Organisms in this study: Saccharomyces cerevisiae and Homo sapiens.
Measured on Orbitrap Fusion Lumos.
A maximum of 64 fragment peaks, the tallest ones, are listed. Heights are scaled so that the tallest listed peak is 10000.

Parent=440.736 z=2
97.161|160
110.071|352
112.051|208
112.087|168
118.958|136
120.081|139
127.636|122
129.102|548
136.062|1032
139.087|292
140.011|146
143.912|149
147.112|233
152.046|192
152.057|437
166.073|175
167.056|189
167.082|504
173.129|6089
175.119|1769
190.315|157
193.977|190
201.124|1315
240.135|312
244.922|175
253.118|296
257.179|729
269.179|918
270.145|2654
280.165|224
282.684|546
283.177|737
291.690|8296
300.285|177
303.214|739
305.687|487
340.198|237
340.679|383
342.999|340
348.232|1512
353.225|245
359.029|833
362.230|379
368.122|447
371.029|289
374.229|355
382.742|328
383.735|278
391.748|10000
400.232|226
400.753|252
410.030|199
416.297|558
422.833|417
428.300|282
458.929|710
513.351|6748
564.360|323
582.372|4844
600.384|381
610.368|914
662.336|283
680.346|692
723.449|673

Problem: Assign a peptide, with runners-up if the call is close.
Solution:
  SIS(+79.97)PIKR - 99%

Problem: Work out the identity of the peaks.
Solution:
112.087  imm. R-NH3
173.129  a2
175.119  y1
201.124  b2
257.179  y4²⁺
270.145  b3-H3PO4
291.690  y5-H3PO4²⁺
303.214  y2
340.679  y5²⁺
348.232  y6-H3PO4²⁺
368.122  b3
391.748  p-H3PO4²⁺
416.297  y3
513.351  y4
582.372  y5-H3PO4
662.336  y5-H2O
680.346  y5

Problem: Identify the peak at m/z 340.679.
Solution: m/z 340.679 is identified as y5²⁺, representing the last 5 residues (SPIKR), charge 2+.

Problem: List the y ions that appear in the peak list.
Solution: y1, y2, y3, y4 and y5.

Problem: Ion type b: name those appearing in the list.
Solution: b2 and b3.

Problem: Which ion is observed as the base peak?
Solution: m/z 391.748 is labelled p-H3PO4²⁺, which refers to the whole peptide after loss of phosphoric acid.